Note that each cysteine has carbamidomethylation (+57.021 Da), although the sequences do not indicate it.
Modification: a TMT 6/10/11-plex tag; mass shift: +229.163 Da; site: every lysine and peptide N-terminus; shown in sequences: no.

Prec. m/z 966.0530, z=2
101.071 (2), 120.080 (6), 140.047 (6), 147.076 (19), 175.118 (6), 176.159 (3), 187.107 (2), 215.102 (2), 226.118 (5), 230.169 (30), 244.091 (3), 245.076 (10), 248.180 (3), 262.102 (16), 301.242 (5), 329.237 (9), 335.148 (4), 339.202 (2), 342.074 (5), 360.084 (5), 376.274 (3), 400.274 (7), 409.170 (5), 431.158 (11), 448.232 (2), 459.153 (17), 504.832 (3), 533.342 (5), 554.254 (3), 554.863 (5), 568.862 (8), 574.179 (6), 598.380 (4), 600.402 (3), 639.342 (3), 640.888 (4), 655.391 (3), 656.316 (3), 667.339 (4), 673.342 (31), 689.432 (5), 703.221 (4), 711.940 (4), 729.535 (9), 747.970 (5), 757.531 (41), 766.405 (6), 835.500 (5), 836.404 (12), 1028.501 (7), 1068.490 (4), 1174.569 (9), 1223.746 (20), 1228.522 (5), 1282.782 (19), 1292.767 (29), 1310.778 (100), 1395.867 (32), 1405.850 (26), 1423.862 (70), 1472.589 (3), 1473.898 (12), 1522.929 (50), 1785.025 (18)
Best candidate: VAKPPGGASSIVFDQ
Chance of being right: 99%
Elemental formula: C82[13C]8H145N19[15N]2O25
Mass error: -0.8 ppm
Matched intensity: 72%
Backbone bonds with an ion: 11 of 14
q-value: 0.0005
Source protein: dihydropyrimidinase (NEMVEDRAFT_v1g161336, A7RPQ7)
Position in protein: 555-569
Organism: Nematostella vectensis
Observed mass: 1930.091 Da
Annotation: {"101.071": "Imm-Q", "120.080": "Imm-F", "147.076": "y1", "230.169": "cleaved tag", "244.091": "y2-18", "245.076": "y2-17", "262.102": "y2", "301.242": "a1", "329.237": "b1", "400.274": "b2", "409.170": "y3", "533.342": "b7^2", "568.862": "b8^2", "729.535": "a3", "757.531": "b3", "835.500": "b13^2", "1174.569": "y12", "1223.746": "b9", "1282.782": "a10", "1292.767": "b10-18", "1310.778": "b10", "1395.867": "a11", "1405.850": "b11-18", "1423.862": "b11", "1522.929": "b12", "1785.025": "b14"}

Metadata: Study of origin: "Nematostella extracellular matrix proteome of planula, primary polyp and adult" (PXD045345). Sample origin: Nematostella vectensis. Conditions of this sample: material: decellularized mesoglea (extracellular matrix). Proteolysis: trypsin. Instrument for these spectra: Q Exactive.